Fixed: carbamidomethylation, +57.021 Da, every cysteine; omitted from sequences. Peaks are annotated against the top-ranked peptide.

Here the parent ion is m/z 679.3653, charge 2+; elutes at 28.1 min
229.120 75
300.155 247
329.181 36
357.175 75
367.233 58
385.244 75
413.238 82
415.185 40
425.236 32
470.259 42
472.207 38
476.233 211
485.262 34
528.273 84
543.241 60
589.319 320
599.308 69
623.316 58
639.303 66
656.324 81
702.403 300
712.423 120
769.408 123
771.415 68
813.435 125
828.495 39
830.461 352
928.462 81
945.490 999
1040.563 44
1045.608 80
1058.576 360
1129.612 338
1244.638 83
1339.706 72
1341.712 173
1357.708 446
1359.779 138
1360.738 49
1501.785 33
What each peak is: b2+ at 229.120, b3+ at 300.155, y3-H2O+ at 329.181, int(LDQ) at 357.175, a4+ at 385.244, b4+ at 413.238, int(DALD) at 415.185, int(LDQL) at 470.259, y4+ at 476.233, int(LLEE) at 485.262, y5+ at 589.319, b6-NH3+ at 639.303, b6+ at 656.324, y6+ at 702.403, b7+ at 769.408, y7-NH3+ at 813.435, y7+ at 830.461, y8-NH3+ at 928.462, y8+ at 945.490, y9-H2O+ at 1040.563, y9+ at 1058.576, y10+ at 1129.612, y11+ at 1244.638
ID: LDALDQLLEEAK (secure)
Modified residues: none
Chemical formula: C59H100N14O22
Calculated mass: 1356.7137 Da
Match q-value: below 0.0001
Taxon: Mus musculus
Measured neutral mass: 1356.716 Da

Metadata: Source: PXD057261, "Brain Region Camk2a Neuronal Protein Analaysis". Sample from Mus musculus. Sample conditions: extract: BONCAT-labelled protein enrichment (DBCO beads). Proteins were proteolysed with trypsin. Instrument: timsTOF Pro.